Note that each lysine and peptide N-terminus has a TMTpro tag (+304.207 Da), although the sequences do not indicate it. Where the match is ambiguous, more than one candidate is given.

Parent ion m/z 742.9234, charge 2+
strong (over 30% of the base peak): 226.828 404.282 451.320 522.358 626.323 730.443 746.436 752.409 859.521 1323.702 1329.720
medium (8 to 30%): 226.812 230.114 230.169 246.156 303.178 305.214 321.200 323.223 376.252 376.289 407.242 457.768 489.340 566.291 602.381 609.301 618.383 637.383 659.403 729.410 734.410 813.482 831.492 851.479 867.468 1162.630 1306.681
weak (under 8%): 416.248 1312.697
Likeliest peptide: ALEQLPPEQR (prob. 99%)
Molecular formula: C59[13C]7H110N16[15N]2O20
Share of listed intensity explained: 24%
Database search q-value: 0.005
From protein: DUF3617 domain-containing protein (Bd2314, Q6MKR9)
Observed mass: 1483.832 Da
Fragment matches: 303.178 is y2 | 305.214 is tag ion | 376.252 is b1 | 489.340 is b2 | 609.301 is y5-NH3 | 618.383 is b3 | 626.323 is y5 | 729.410 is b4-NH3 | 734.410 is precursor-NH3²⁺ | 746.436 is b4 | 859.521 is b5 | 867.468 is y7
Looks chimeric with: VPTGATTQDAEVDDAK/3 at m/z 742.73, with 451.320 is y1 | 522.358 is y2 | 602.381 is b3 | 637.383 is y3 | 659.403 is b4 | 730.443 is b5 | 752.409 is y4 | 831.492 is b6 | 851.479 is y5

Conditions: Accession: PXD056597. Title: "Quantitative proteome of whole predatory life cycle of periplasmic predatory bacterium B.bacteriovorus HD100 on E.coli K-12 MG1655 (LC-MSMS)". This sample is of Bdellovibrio bacteriovorus HD100 origin. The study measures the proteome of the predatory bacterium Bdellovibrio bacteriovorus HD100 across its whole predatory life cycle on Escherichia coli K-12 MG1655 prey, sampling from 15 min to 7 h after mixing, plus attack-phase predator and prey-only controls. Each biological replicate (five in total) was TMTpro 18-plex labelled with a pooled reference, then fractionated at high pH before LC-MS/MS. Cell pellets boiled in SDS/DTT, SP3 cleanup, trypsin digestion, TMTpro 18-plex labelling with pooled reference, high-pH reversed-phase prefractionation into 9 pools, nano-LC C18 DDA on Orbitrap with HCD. Proteolytic enzyme: trypsin. Analysis was carried out on Orbitrap Fusion Lumos.